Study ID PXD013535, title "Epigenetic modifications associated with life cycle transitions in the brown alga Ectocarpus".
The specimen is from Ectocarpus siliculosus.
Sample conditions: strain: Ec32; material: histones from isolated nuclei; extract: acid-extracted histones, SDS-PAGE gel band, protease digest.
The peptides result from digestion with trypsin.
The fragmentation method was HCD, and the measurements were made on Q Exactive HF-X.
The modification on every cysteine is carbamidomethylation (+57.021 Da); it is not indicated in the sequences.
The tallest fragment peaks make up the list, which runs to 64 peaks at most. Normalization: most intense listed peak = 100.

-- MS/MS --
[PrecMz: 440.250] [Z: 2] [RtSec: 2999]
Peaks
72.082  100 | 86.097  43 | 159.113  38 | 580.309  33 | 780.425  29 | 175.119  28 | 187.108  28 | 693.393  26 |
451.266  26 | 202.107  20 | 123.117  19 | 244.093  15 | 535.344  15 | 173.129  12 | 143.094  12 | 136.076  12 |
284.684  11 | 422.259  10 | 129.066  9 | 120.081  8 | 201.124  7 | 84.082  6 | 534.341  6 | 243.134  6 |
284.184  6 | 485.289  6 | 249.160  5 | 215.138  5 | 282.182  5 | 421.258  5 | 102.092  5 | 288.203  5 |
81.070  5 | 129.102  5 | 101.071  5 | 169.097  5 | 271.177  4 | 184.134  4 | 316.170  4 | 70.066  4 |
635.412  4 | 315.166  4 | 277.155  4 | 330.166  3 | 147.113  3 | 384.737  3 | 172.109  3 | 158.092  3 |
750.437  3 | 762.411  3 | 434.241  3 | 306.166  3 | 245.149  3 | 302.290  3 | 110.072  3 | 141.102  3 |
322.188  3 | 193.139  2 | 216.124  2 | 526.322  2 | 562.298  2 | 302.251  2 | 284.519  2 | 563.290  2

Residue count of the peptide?
7 residues in total.

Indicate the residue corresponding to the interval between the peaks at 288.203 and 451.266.
The interval measures 163.063 and matches tyrosine (Y), residue mass 163.063.

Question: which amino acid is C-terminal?
Arginine, R.

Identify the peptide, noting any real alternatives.
VSLEYLR, 99%

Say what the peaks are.
72.082 is immonium V; 86.097 is immonium L/I; 136.076 is immonium Y; 158.092 is y1-NH3; 159.113 is a2; 169.097 is b2-H2O; 173.129 is internal SL-CO; 175.119 is y1; 187.108 is b2; 201.124 is internal SL; 215.138 is internal LE-CO; 243.134 is internal LE; 249.160 is internal YL-CO; 271.177 is y2-NH3; 277.155 is internal YL; 282.182 is b3-H2O; 288.203 is y2; 330.166 is internal SLE; 434.241 is y3-NH3; 451.266 is y3; 562.298 is y4-H2O; 580.309 is y4; 693.393 is y5; 762.411 is y6-H2O; 780.425 is y6

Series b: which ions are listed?
b2.

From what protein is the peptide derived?
ATP-dependent Clp protease ATP-binding subunit clpA homolog (clpC, D1J7B8), residues 814 to 820.

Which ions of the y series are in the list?
y1, y2, y3, y4, y5 and y6.

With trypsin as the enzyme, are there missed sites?
No.